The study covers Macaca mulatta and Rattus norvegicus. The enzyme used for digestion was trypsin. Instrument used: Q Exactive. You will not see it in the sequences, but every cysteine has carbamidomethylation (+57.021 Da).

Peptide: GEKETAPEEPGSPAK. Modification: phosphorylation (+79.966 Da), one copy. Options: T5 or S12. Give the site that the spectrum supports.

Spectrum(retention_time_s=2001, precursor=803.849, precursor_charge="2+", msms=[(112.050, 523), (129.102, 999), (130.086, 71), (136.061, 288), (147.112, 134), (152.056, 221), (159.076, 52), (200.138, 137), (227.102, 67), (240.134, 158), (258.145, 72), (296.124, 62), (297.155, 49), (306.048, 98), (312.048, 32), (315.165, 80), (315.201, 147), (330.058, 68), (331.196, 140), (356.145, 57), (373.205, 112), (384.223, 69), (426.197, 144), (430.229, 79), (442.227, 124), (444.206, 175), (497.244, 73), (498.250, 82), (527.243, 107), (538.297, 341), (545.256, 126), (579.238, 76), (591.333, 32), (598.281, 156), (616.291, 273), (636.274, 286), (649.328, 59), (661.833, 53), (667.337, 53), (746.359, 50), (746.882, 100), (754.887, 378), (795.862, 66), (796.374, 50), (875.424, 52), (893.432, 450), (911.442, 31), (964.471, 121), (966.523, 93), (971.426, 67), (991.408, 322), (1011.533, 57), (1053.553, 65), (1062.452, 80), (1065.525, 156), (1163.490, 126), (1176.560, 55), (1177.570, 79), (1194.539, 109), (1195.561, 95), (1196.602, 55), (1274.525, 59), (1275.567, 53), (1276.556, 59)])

The site is S12, that is, GEKETAPEEPGS(+79.97)PAK. S12, not T5, is consistent with b6 at 616.291, y6 at 636.274 and y9 at 991.408.

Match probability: 99%
Interpreted peaks:
m/z 129.102: y1-18
m/z 130.086: y1-17
m/z 147.112: y1
m/z 159.076: a2
m/z 200.138: y2-18
m/z 227.102: internal PE
m/z 240.134: internal EK-18
m/z 258.145: internal EK
m/z 297.155: b3-18
m/z 315.165: b3
m/z 315.201: y3
m/z 356.145: internal PEE
m/z 384.223: y4-98
m/z 426.197: b4-18
m/z 430.229: internal KETA
m/z 444.206: b4
m/z 527.243: b5-18
m/z 538.297: y6-98
m/z 545.256: b5
m/z 598.281: b6-18
m/z 616.291: b6
m/z 636.274: y6
m/z 661.833: y13-98(2+)
m/z 667.337: y7-98
m/z 796.374: y8-98
m/z 893.432: y9-98
m/z 964.471: y10-98
m/z 971.426: b9
m/z 991.408: y9
m/z 1062.452: y10
m/z 1065.525: y11-98
m/z 1163.490: y11
m/z 1274.525: y12-18